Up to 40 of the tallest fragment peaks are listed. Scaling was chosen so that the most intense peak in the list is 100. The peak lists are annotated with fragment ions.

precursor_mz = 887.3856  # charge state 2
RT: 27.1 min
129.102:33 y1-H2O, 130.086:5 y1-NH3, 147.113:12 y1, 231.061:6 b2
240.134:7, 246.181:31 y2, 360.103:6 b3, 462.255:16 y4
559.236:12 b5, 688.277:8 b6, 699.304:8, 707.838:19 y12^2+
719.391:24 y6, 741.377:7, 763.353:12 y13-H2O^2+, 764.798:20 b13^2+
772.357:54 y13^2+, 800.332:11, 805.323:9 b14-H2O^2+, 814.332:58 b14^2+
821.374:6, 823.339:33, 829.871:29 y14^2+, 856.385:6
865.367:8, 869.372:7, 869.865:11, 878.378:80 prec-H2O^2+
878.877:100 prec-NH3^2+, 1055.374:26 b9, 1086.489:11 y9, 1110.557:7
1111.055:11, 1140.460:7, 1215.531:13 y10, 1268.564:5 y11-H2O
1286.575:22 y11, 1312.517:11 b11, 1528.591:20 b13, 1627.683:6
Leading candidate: DDEKAETEDKESEVK, carrying a sodium ion in place of a proton (+21.982 Da) at an undetermined site
Confidence in the match: high
Precursor neutral mass: 1772.757 Da

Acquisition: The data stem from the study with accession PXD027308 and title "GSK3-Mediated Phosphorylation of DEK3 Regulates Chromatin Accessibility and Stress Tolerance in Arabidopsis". Organism of origin: Arabidopsis thaliana. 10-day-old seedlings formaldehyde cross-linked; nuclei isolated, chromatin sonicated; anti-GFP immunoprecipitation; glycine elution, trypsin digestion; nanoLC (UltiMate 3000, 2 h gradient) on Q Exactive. Recorded for this sample: material: seedling nuclei; time: 10 days old; genotype: DEK3-GFP wild type; treatment: GFP immunoprecipitation; extract: anti-GFP pull-down of cross-linked nuclear extract. Protein digestion was performed with trypsin. Measured on Q Exactive (HCD).